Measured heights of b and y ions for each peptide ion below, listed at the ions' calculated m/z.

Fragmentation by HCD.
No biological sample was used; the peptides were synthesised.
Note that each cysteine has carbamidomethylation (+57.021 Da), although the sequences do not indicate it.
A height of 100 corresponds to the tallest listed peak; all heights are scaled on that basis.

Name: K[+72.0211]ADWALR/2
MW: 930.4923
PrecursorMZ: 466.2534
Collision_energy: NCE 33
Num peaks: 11
175.119 36 y1
272.160 15 b2
273.163 2 y4(2+)
288.203 12 y2
359.240 20 y3
387.187 20 b3
545.319 78 y4
573.267 1 b4
644.304 2 b5
660.346 100 y5
731.383 86 y6

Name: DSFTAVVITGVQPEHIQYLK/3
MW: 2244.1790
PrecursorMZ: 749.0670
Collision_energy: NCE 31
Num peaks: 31
147.113 100 y1
203.066 35 b2
260.197 15 y2
350.135 12 b3
423.260 38 y3
451.182 13 b4
514.282 18 y8(2+)
522.219 12 b5
551.319 12 y4
578.311 7 y9(2+)
621.288 27 b6
656.356 14 y11(2+)
664.403 8 y5
706.880 18 y12(2+)
720.356 9 b7
763.422 24 y13(2+)
791.399 9 b15(2+)
801.462 12 y6
812.956 53 y14(2+)
833.440 1 b8
898.009 5 y16(2+)
930.504 3 y7
948.533 7 y17(2+)
993.502 1 b18(2+)
1022.067 5 y18(2+)
1027.557 73 y8
1155.616 14 y9
1254.684 12 y10
1311.706 26 y11
1412.753 18 y12
1525.837 5 y13

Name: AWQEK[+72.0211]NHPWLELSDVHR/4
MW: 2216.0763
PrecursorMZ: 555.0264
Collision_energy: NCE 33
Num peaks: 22
156.593 4 y2(2+)
175.119 86 y1
206.127 12 y3(2+)
258.124 41 b2
307.156 12 y5(2+)
312.178 28 y2
358.174 3 b5(2+)
363.698 6 y6(2+)
386.182 4 b3
411.246 43 y3
526.273 31 y4
613.305 100 y5
626.328 16 y10(2+)
681.833 8 b10(2+)
726.389 58 y6
751.879 7 y12(2+)
851.937 9 y13(2+)
855.432 58 y7
916.458 8 y14(2+)
968.516 41 y8
1154.595 9 y9
1251.648 16 y10

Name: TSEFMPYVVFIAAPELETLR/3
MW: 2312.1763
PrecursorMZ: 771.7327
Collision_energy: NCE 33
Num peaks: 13
175.119 96 y1
189.087 20 b2
318.130 20 b3
389.251 12 y3
429.240 13 y7(2+)
631.377 17 y5
760.420 13 y6
857.473 100 y7
859.480 21 y15(2+)
928.510 44 y8
999.547 63 y9
1054.491 18 b9
1259.699 14 y11

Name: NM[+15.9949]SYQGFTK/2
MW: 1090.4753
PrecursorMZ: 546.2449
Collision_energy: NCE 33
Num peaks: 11
147.113 36 y1
248.160 38 y2
262.086 43 b2
349.118 5 b3
372.190 18 y6(2+)
395.229 15 y3
452.250 64 y4
489.223 1 y8(2+)
580.309 37 y5
743.372 54 y6
830.404 100 y7

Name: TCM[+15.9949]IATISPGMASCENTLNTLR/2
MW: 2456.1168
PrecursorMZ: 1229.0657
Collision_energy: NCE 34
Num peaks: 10
175.119 100 y1
288.203 17 y2
389.251 17 y3
503.294 36 y4
616.378 19 y5
639.809 31 y11(2+)
717.425 15 y6
831.468 34 y7
960.511 28 y8
1178.542 20 y21(2+)

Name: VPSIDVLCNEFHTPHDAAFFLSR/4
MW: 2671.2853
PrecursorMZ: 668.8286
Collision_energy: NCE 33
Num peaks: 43
175.119 21 y1
197.128 22 b2
262.151 9 y2
284.160 11 b3
375.235 24 y3
397.245 3 b4
512.271 33 b5
522.303 39 y4
532.270 16 y9(2+)
580.796 14 y10(2+)
582.947 3 b15(3+)
611.340 9 b6
621.289 6 b16(3+)
631.320 9 y11(2+)
644.969 8 b17(3+)
650.297 12 y16(3+)
669.372 50 y5
687.992 10 y17(3+)
699.849 12 y12(2+)
706.337 2 b12(2+)
721.014 4 y18(3+)
724.424 3 b7
740.409 45 y6
759.357 14 y19(3+)
773.383 11 y13(2+)
797.051 6 y20(3+)
811.446 65 y7
826.062 12 y21(3+)
837.905 7 y14(2+)
858.413 5 y22(3+)
894.926 22 y15(2+)
926.473 39 y8
966.949 15 b17(2+)
974.942 44 y16(2+)
1031.484 35 y17(2+)
1063.532 8 y9
1081.018 9 y18(2+)
1138.531 17 y19(2+)
1160.585 100 y10
1238.589 3 y21(2+)
1261.632 22 y11
1398.691 5 y12
1545.760 3 y13

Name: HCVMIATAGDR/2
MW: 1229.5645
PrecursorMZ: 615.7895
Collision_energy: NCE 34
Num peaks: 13
175.119 49 y1
298.097 63 b2
397.165 20 b3
418.204 7 y4
519.252 12 y5
528.206 10 b4
590.289 31 y6
703.373 42 y7
712.327 6 b6
834.414 66 y8
884.412 7 b8
933.482 90 y9
1093.513 100 y10

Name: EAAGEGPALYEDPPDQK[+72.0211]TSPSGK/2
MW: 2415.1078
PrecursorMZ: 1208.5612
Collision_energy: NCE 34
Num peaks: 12
201.087 5 b2
204.134 5 y2
388.219 37 y4
475.251 15 y5
576.299 12 y6
683.299 8 b8
776.415 9 y7
904.473 9 y8
1019.500 8 y9
1116.553 11 y10
1213.606 100 y11
1328.633 6 y12

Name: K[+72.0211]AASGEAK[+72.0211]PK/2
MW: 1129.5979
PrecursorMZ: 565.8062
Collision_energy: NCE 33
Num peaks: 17
147.113 3 y1
244.166 100 y2
272.160 36 b2
343.198 36 b3
394.711 1 y7(2+)
430.230 4 b4
444.282 9 y3
487.251 1 b5
515.319 9 y4
616.294 12 b6
644.361 3 y5
687.331 6 b7
701.383 18 y6
788.415 35 y7
859.452 79 y8
887.447 1 b8
930.489 33 y9